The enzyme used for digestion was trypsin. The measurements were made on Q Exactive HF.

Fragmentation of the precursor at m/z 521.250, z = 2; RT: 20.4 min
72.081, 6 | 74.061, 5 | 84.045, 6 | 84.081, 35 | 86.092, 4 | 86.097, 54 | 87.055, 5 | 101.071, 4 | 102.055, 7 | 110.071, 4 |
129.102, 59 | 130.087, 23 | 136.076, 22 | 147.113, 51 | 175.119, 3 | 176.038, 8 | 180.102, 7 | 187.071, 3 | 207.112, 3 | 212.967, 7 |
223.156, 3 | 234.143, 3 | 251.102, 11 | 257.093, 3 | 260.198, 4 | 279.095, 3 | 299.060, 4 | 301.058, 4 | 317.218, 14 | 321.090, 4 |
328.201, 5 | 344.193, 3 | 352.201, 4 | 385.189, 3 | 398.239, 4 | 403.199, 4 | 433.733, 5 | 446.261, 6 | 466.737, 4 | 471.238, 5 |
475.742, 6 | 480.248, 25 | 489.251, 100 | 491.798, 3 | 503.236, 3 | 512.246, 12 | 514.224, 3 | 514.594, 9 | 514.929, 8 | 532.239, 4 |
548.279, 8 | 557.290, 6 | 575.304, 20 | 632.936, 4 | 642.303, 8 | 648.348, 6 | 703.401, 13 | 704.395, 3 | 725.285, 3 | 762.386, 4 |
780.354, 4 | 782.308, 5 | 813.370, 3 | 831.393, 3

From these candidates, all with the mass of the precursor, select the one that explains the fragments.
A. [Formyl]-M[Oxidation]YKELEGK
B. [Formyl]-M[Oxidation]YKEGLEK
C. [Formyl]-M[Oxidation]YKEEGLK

Which one? C, [Formyl]-M[Oxidation]YKEEGLK.

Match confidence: 0.90
Fragment annotation:
  489.25 p-CH4SO++
  129.10 y1-H2O
  86.10 L/I immonium
  147.11 y1
  84.08 K-NH3 immonium
  130.09 y1-NH3
  136.08 Y immonium
  575.30 y5
  317.22 y3
  703.40 y6
  512.25 p-H2O++
  176.04 b1
  102.06 E immonium
  557.29 y5-H2O
  446.26 y4
  84.05 E-H2O immonium
  433.73 y7++
  782.31 b6
  260.20 y2
  352.20 y6++
  532.24 b4-CH4SO
  321.09 b2-H2O
  403.20 b3-CH4SO
  725.29 b5
  831.39 b7-CH4SO